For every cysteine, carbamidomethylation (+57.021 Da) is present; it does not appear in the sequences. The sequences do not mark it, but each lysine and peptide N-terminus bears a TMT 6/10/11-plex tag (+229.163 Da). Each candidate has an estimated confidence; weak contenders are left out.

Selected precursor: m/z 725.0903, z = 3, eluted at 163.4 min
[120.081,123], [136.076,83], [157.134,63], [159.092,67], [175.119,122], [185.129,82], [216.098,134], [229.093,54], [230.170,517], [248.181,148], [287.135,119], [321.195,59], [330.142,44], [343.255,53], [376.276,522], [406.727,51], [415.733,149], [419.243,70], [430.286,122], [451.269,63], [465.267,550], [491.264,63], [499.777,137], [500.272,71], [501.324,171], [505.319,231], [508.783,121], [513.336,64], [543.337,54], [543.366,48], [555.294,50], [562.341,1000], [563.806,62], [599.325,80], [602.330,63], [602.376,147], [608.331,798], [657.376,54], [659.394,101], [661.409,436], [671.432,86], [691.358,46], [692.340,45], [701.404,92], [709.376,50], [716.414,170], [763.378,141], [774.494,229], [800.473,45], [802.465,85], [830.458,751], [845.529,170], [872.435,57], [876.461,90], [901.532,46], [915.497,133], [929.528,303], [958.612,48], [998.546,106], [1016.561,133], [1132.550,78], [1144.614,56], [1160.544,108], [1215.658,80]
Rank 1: SLATGGNVSQALALVGEK [99%]
Modified residues: only the fixed ones; Molecular formula: C89[13C]8H167N23[15N]2O30; Explained intensity: 59%; Bond coverage: 16 of 17; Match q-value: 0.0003; Protein: Vacuolar protein sorting-associated protein 8 homolog (VPS8, Q8N3P4); Residues: 454-471; Organism: Homo sapiens; Precursor neutral mass: 2172.249 Da
Explained peaks:
- internal LA-CO, 157.134
- internal LA, 185.129
- internal SQ, 216.098
- internal GGN, 229.093
- whole tag, 230.170
- internal SQA, 287.135
- internal TGGN, 330.142
- y1, 376.276
- b2, 430.286
- b3, 501.324
- y2, 505.319
- y3, 562.341
- b4, 602.376
- b5, 659.394
- y4, 661.409
- b6, 716.414
- y5, 774.494
- a7, 802.465
- b7, 830.458
- y6, 845.529
- a8, 901.532
- b8, 929.528
- y7, 958.612
- b9-H2O, 998.546
- b9, 1016.561
- b10, 1144.614
- b11, 1215.658

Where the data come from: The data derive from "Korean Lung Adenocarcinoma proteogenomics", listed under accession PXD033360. Sample origin: Homo sapiens. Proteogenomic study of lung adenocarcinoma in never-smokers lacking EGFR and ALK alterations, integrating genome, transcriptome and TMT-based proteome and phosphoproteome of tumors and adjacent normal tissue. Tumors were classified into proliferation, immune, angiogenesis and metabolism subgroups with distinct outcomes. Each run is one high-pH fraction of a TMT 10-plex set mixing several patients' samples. Recorded for this sample: material: lung tissue; clinical group: never-smoker lung adenocarcinoma without EGFR or ALK alteration; extract: tryptic peptides, high-pH reversed-phase fraction, global proteome; fraction: 12. Protease used: trypsin. Instrument and fragmentation method: Q Exactive, HCD.